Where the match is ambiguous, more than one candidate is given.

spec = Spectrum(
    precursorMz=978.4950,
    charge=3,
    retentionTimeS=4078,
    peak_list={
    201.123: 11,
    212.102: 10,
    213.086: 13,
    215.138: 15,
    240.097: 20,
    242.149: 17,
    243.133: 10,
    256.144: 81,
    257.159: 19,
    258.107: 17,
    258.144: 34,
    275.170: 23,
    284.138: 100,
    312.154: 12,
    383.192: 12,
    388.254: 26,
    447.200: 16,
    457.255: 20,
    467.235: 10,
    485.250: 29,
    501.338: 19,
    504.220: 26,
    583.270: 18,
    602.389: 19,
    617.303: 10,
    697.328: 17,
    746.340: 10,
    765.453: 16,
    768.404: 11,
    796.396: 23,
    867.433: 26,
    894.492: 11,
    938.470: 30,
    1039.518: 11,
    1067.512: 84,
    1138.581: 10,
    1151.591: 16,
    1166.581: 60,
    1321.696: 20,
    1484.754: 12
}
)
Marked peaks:
213.086 int. PD
215.138 int. TL
240.097 int. EQ-18
242.149 int. LQ
243.133 int. IE
256.144 int. PW-28
257.159 y2-18
258.107 int. EQ
258.144 y2-17
275.170 y2
284.138 int. PW
312.154 int. PDV
383.192 int. PDVA
388.254 y3
447.200 int. PWY
457.255 a4
467.235 b4-18
485.250 b4
501.338 y4
504.220 int. PWYG
583.270 int. PDVAAE
602.389 y5
617.303 int. PWYGI
697.328 b6
765.453 y6
768.404 a7
796.396 b7
867.433 b8
894.492 y7
938.470 b9
1039.518 a10
1067.512 b10
1138.581 a11
1151.591 y9
1166.581 b11
1321.696 y11
1484.754 y12
Best candidate: IFSHPDVAAEVPWYGIEQEYTLLQK
Posterior probability: 0.99
Other contenders: nothing close
Theoretical neutral mass: 2932.4647 Da
Mass error: -0.5 ppm
Backbone bonds with an ion: 16 of 24

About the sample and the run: Proteins were cut into peptides with trypsin. The technique used to fragment the peptides was HCD.